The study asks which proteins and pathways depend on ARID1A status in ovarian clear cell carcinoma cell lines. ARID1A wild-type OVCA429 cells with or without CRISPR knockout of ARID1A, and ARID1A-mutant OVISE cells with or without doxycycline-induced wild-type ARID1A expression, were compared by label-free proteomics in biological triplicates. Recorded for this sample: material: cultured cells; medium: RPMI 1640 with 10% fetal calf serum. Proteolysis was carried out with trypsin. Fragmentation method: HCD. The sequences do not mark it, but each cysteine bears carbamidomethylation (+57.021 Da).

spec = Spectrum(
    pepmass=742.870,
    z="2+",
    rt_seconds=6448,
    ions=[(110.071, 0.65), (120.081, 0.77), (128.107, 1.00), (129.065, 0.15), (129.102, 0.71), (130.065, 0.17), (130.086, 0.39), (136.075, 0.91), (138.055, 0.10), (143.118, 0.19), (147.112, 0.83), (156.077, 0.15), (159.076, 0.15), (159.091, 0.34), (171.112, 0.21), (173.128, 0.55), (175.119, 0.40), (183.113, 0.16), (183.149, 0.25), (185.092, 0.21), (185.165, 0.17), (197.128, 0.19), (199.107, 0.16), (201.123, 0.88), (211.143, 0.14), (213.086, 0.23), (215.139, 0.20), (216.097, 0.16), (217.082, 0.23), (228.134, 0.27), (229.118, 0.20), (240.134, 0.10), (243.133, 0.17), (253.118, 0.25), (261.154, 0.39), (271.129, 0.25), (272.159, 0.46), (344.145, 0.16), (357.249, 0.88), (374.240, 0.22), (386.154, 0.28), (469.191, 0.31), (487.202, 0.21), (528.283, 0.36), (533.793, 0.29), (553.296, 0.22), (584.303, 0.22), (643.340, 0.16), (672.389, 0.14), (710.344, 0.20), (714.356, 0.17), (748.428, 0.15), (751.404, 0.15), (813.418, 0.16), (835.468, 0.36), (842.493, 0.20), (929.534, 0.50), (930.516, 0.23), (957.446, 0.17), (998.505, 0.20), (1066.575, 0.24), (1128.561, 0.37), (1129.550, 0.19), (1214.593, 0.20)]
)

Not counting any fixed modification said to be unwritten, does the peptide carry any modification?
Yes. To report: acetylation on the N-terminus.

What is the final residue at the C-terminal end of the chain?
Lysine, K.

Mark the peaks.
{"y1 +K": 147.112, "y2 +N": 261.154, "y3 +I": 374.240, "y6 +FQV": 748.428, "y7 +S": 835.468, "y10 +DTY": 1214.593, "b2 +[Acetyl]-LD": 271.129, "b3 +D": 386.154, "b4 +T": 487.202, "y1-H2O": 129.102, "y1-NH3": 130.086, "b2-H2O": 253.118, "b4-H2O": 469.191, "a1": 128.107, "a2": 243.133, "immonium F": 120.081, "immonium Y": 136.075}

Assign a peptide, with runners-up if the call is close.
[Acetyl]-LDDTYSFQVINK
ID confidence: confident

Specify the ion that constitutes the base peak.
The ion observed at m/z 128.107 is a1. It represents the first residue (L), charge 1+, minus CO.

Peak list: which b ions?
b2, b3 and b4.

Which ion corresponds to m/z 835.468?
m/z: 835.468 | Ion: y7 | Description: the last 7 residues (SFQVINK), charge 1+